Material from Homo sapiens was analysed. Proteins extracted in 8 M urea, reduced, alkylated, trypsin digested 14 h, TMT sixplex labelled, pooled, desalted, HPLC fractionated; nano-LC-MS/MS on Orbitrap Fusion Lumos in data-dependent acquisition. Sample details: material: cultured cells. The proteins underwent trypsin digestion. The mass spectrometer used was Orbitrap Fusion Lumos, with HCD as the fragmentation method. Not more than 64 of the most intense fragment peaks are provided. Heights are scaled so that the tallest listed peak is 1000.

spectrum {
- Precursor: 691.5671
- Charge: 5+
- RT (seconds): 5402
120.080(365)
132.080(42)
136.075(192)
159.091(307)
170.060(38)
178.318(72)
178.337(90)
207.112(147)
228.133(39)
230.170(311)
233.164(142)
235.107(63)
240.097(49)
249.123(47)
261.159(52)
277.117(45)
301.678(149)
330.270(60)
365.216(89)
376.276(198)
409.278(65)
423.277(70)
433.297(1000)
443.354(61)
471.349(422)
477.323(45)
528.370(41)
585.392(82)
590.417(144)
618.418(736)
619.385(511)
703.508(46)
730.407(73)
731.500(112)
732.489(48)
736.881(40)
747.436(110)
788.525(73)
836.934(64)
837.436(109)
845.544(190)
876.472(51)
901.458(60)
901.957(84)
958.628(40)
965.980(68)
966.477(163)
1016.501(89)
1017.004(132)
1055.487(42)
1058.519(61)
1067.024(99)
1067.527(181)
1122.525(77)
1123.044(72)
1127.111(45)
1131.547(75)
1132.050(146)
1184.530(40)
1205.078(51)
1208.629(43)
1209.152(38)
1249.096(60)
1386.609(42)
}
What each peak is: y1 = 376.276 | y2 = 433.297 | y4 = 747.436 | y5 = 876.472 | y9++ = 736.881 | y11++ = 836.934 | y12++ = 901.458 | y13++ = 965.980 | y14++ = 1016.501 | y15++ = 1067.024 | y16++ = 1131.547 | y17++ = 1205.078 | b2 = 471.349 | b3 = 618.418 | b4 = 731.500 | b5 = 788.525 | b6 = 845.544 | b6++ = 423.277 | b7 = 958.628 | y3-NH3++ = 301.678 | y4-NH3 = 730.407 | y15-NH3++ = 1058.519 | y16-NH3++ = 1123.044 | a1 = 330.270 | a2 = 443.354 | a3 = 590.417 | a4 = 703.508 | internal-SF-CO = 207.112 | internal-IGG = 228.133 | internal-LF-CO = 233.164 | internal-SF = 235.107 | internal-FE-CO = 249.123 | internal-LF = 261.159 | internal-FE = 277.117 | imm. F = 120.080 | imm. Y = 136.075 | imm. W = 159.091 | whole tag = 230.170 | y11++ isotope = 837.436 | y12++ isotope = 901.957 | y14++ isotope = 1017.004 | y15++ isotope = 1067.527 | y16++ isotope = 1132.050
Best match: K[TMT6plex]LFIGGLSFETTEESLRNYYEQWGK[TMT6plex]
Chance of being right: 0.99
Modifications: a TMT 6/10/11-plex tag on K1 and a TMT 6/10/11-plex tag on K25 | Explained intensity: 79% | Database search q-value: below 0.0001 | Protein match: Heterogeneous nuclear ribonucleoproteins A2/B1 (HNRNPA2B1, P22626) | Protein positions: 22-46 | Species: Homo sapiens | Residues whose order the peaks leave open: K1-L2, S15-L16, R17-Y20, Q22-W23